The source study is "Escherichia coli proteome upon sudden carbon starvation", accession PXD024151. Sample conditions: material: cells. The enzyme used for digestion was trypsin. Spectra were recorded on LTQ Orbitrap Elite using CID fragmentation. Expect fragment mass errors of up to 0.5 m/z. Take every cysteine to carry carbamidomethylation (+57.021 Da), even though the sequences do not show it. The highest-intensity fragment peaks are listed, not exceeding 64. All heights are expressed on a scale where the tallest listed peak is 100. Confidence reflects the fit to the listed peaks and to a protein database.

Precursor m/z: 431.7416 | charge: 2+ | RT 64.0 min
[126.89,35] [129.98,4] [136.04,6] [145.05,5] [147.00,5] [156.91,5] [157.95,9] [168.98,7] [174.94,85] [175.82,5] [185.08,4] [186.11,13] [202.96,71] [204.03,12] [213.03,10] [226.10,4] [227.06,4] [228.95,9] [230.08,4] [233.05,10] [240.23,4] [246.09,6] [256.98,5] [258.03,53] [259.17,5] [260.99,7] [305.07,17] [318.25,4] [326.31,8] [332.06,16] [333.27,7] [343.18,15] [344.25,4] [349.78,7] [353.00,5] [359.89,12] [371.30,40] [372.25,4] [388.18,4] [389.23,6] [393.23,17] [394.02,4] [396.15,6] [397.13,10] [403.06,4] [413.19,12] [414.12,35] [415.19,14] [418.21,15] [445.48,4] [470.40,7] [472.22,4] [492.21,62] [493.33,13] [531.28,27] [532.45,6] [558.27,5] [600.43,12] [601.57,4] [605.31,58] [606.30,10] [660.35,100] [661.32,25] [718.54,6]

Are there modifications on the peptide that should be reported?
No.

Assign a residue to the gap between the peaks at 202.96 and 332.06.
The difference is 129.10, which corresponds to glutamate (E), residue mass 129.04.

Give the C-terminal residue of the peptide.
Lysine, symbol K.

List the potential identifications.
{"AMELLTGK": "very high, 99%"}

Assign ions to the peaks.
y1-NH3	129.98
y1	147.00
a2	174.94
b2-H2O	185.08
y2-H2O	186.11
b2	202.96
y2	204.03
y3	305.07
b3	332.06
y7²⁺	396.15
y4	418.21
y5	531.28
y5 iso1	532.45
b5	558.27
y6	660.35
y6 iso1	661.32